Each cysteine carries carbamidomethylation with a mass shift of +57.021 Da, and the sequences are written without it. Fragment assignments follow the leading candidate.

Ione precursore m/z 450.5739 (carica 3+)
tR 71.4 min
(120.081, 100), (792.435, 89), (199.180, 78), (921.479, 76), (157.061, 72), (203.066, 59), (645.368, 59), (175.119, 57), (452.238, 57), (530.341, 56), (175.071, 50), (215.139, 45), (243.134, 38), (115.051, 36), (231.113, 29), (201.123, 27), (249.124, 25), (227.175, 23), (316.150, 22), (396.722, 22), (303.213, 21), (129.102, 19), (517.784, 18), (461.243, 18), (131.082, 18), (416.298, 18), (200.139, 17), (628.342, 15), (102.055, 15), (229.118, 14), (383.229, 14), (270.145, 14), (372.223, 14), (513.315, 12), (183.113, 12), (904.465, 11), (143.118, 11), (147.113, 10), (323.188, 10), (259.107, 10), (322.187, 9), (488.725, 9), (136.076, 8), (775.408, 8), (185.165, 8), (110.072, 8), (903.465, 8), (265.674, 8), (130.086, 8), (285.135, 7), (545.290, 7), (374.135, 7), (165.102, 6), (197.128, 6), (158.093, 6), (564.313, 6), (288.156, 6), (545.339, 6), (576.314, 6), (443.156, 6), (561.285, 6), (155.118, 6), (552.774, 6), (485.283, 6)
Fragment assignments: 175.119 y_1, 303.213 y_2, 416.298 y_3, 530.341 y_4, 265.674 y_4^2, 645.368 y_5, 323.188 y_5^2, 792.435 y_6, 396.722 y_6^2, 921.479 y_7, 461.243 y_7^2, 517.784 y_8^2, 203.066 b_2, 316.150 b_3, 158.093 y_1-17, 200.139 y_3-17^2, 513.315 y_4-17, 628.342 y_5-17, 775.408 y_6-17, 903.465 y_7-18, 452.238 y_7-18^2, 175.071 a_2, 288.156 a_3, 199.180 int LI-28, 201.123 int DL-28, 215.139 int IE-28, 227.175 int LI, 229.118 int DL, 243.134 int IE, 102.055 E immonium, 120.081 F immonium
Top hit: SDLIEFDNLKR
Confidence: almost certain, 99%
Formula: C59H96N16O20
Calculated mass: 1348.6987 Da
Share of listed intensity explained: 71%
Cleavages seen: 9 of 10

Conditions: The sample analysed here came from Dicentrarchus labrax. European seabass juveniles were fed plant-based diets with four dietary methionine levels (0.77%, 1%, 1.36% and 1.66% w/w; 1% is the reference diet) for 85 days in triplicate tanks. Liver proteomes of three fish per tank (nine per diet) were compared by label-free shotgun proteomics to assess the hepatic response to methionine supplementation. Conditions of this sample: material: liver; time: 85 days of feeding. For digestion, trypsin was used. Instrument used: Q Exactive.